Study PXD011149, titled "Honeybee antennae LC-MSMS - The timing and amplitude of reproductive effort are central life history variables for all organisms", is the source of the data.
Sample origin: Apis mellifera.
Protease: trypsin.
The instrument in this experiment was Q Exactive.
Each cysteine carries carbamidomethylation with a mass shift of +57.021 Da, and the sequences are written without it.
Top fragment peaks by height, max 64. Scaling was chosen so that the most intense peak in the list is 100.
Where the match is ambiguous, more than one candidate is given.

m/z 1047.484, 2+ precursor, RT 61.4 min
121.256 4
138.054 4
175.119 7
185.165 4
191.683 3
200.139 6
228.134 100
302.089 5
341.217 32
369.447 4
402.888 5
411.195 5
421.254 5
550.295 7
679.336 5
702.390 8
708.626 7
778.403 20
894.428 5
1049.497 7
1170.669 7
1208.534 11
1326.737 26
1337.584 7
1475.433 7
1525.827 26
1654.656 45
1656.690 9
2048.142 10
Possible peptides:
1. LNIVSDDESNNDVEEFVR	confident, 99%
Molecular formula: C87H136N24O36 | Theoretical neutral mass: 2092.9549 Da | Cleavages seen: 10 of 17 | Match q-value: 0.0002 | Protein match: polyribonucleotide nucleotidyltransferase (LOC413542, A0A7M7GWU4) | Position in protein: 268-285 | Precursor neutral mass: 2092.953 Da | Stretches of unproven order: L1-N2, S5-D7, S9-D12, F16-V17
Matched peaks: 175.119: y(1), 200.139: a(2), 228.134: b(2), 341.217: b(3), 421.254: y(3), 550.295: y(4), 679.336: y(5), 778.403: y(6), 1208.534: y(10), 1337.584: y(11), 1654.656: y(14), 1656.690: b(15)-NH3